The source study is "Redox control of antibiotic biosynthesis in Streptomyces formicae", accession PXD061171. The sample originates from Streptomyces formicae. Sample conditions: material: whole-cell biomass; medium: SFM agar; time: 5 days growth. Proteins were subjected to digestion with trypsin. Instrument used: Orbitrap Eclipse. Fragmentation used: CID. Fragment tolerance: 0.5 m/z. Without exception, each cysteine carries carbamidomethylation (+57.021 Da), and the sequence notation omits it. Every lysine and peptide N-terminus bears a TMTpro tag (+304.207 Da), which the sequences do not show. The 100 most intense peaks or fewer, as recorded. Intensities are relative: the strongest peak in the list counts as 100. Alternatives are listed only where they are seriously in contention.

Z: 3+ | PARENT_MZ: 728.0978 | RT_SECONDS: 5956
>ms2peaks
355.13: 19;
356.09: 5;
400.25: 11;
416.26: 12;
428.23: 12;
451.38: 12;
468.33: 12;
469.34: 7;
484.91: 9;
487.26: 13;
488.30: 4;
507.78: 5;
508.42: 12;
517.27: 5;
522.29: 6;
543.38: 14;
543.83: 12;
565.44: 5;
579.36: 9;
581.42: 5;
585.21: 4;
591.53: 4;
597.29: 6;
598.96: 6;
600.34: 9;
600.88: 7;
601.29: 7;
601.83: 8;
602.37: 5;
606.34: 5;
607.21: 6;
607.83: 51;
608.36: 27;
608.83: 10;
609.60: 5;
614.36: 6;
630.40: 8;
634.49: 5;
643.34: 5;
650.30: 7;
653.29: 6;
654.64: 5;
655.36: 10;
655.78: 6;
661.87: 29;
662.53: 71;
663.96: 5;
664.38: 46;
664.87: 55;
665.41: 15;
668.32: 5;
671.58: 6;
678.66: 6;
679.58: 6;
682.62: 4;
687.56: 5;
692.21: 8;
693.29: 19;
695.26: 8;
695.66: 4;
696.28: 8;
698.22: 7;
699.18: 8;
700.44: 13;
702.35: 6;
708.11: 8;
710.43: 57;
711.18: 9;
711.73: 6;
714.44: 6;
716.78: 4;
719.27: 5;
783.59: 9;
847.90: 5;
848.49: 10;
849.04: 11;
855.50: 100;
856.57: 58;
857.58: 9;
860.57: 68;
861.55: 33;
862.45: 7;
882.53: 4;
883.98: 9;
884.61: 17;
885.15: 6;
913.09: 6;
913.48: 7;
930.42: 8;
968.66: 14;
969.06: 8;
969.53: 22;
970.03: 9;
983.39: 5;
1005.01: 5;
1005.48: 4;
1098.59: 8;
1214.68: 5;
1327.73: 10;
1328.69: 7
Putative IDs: {"LVLTEPGAELPSALAGLAR": "secure, 99%"}
Mods: only the fixed ones
Molecular formula: C92[13C]7H169N23[15N]2O29
Error: +1.0 ppm
Matched intensity: 43%
From protein: Putative fatty acid synthase (KY5_2506, A0A291Q7X1)
Position in protein: 92-110
Organism: Streptomyces formicae
Order not fixed by the main ion series: L1-V2, T4-E5, P6-E9, P11-S12, G16-L17, A18-R19
Ions assigned: 416.26 = y(4) | 487.26 = y(5) | 600.34 = y(6) | 671.58 = y(7) | 855.50 = y(9) | 428.23 = y(9)++ | 968.66 = y(10) | 484.91 = y(10)++ | 661.87 = y(14)++ | 517.27 = b(2) | 630.40 = b(3) | 860.57 = b(5) | 1214.68 = b(9) | 607.83 = b(9)++ | 1327.73 = b(10) | 664.87 = b(10)++ | 848.49 = b(14)++ | 883.98 = b(15)++ | 969.53 = b(17)++ | 655.36 = b(10)-H2O++ | 488.30 = y(5) isotope | 856.57 = y(9) isotope | 861.55 = b(5) isotope | 1328.69 = b(10) isotope